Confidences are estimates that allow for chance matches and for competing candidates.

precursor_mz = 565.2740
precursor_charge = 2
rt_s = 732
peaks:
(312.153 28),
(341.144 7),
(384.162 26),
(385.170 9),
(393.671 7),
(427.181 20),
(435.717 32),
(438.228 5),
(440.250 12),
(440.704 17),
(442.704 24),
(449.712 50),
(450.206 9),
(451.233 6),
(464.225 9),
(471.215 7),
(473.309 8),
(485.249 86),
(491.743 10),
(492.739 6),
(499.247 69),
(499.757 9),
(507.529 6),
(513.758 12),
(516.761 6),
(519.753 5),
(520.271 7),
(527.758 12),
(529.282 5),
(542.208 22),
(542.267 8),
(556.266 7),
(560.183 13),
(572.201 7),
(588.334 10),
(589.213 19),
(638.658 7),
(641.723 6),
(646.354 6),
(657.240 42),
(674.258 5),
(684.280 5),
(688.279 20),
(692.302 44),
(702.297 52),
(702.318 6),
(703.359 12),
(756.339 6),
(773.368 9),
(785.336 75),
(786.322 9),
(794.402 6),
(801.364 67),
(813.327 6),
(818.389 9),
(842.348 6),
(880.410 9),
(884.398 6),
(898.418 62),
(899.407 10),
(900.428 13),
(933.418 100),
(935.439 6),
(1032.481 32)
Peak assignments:
473.309,y5
588.334,y6 +D
703.359,y7 +D
818.389,y8 +D
933.418,y9 +D
1032.481,y10 +V
312.153,b3 +PVD
427.181,b4 +D
542.208,b5 +D
657.240,b6 +D
785.336,b7 +K
898.418,b8 +I
449.712,b8²⁺
499.247,b9²⁺ +V
527.758,b10²⁺ +G
801.364,y8-NH3
384.162,b7-H2O²⁺
880.410,b8-H2O
440.704,b8-H2O²⁺
556.266,parent-H2O²⁺
Interpretation: PVDDDDKIVGG
Assignment confidence: very high
Modified residues: none | Formula: C47H76N12O20 | Bond coverage: 10 of 10 | Stretches of unproven order: none

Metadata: The sample was obtained from Mus musculus. Conditions of this sample: material: pancreas; extract: endogenous peptide extract. Was there a digestion step? No, the peptides were measured without protease treatment. MS instrument: timsTOF HT.